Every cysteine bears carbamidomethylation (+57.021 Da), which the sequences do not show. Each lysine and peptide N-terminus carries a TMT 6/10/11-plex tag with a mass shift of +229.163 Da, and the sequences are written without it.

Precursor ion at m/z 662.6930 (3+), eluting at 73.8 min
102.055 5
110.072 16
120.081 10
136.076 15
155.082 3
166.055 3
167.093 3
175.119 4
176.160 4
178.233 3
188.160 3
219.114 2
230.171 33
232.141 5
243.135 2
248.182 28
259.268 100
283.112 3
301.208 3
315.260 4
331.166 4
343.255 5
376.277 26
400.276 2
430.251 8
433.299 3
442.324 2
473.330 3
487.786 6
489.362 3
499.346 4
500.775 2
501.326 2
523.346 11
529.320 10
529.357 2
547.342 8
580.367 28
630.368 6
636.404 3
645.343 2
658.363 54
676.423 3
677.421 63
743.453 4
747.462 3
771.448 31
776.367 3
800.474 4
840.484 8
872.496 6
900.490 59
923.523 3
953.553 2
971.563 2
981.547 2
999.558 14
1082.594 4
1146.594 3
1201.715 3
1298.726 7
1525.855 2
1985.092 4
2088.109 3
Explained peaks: 376.277: y1, 523.346: y2, 580.367: y3, 677.421: y4, 840.484: y5, 301.208: b1, 430.251: b2, 529.320: b3, 658.363: b4, 771.448: b5, 900.490: b6, 999.558: b7, 1146.594: b8, 923.523: y6-CH4SO, 981.547: b7-H2O, 1082.594: b8-CH4SO, 501.326: a3, 630.368: a4, 743.453: a5, 872.496: a6, 971.563: a7, 155.082: internal-PG, 243.135: internal-EI, 102.055: imm E, 120.081: imm F, 136.076: imm Y, 230.171: whole tag
Best hit: AEVEIEVM(ox)YPGFK (confidence 0.99)
Molecular formula: C86[13C]8H146N16[15N]2O26S; Calculated mass: 1985.0585 Da; Backbone bonds with an ion: 12 of 12; Protein: Uncharacterized protein YqjE (yqjE, P54542)

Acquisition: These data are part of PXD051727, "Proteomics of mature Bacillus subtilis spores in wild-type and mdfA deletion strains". The biological material was derived from Bacillus subtilis PY79. Sample conditions: strain: PY79; material: mature spores; extract: high pH reversed-phase peptide fraction; fraction: 4. The peptides result from digestion with trypsin. Acquisition instrument: Orbitrap Fusion.